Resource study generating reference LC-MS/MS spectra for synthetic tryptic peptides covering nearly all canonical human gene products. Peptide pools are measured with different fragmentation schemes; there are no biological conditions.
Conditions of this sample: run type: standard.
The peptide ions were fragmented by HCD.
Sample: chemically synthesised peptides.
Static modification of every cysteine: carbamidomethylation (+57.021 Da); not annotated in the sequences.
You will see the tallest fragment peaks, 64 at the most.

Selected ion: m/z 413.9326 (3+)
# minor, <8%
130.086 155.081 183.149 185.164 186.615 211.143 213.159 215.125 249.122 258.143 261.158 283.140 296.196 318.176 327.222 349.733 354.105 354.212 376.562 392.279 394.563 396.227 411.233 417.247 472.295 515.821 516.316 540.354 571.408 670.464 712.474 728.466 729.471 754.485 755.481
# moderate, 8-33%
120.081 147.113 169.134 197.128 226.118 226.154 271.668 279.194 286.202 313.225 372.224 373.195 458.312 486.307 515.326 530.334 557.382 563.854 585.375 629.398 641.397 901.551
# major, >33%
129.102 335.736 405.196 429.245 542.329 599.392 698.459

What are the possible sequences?
LPKFLVIGPQK, near certain

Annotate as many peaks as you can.
120.081 F immonium; 129.102 y1-H2O+; 130.086 y1-NH3+; 147.113 y1+; 155.081 internal GP; 183.149 a2+; 185.164 internal LV-CO; 186.615 y3++; 211.143 b2+; 213.159 internal LV; 215.125 y4++; 226.118 internal PQ; 226.154 internal PK; 258.143 y2-NH3+; 261.158 internal FL; 271.668 y5++; 283.140 internal GPQ; 349.733 b6++; 354.212 y3-H2O+; 372.224 y3+; 396.227 internal IGPQ; 411.233 y4-H2O+; 429.245 y4+; 458.312 a4+; 486.307 b4+; 515.326 y9++; 542.329 y5+; 563.854 y10++; 585.375 internal PKFLV; 599.392 b5+; 641.397 y6+; 670.464 a6+; 698.459 b6+; 754.485 y7+; 901.551 y8+

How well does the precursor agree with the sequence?
Calculated m/z 413.9323 implies an error of +0.7 ppm.